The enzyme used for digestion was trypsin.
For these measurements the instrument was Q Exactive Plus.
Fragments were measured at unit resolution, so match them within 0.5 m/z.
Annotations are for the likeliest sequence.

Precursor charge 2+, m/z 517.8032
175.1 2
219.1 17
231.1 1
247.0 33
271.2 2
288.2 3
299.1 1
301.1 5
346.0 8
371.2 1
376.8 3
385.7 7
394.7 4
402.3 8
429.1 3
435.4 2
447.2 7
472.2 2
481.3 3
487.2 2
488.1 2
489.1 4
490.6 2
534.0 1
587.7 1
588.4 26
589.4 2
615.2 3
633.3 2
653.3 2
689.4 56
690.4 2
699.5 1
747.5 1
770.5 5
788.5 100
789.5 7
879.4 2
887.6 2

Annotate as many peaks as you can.
ion	m/z
y1 +R	175.1
y2 +I	288.2
y3 +N	402.3
y5 +SV	588.4
y6 +T	689.4
y7 +V	788.5
y7 2+	394.7
b2 +FV	247.0
b4 +VT	447.2
b7 +SVN	747.5
y7-H2O	770.5
b4-H2O	429.1
a2	219.1
y5 iso1	589.4
y6 iso1	690.4
y7 iso1	789.5

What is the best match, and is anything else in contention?
FVVTSVNIR (confident)

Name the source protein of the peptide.
HTH-type transcriptional regulator GmuR (gmuR, O05509), residues 228 to 236.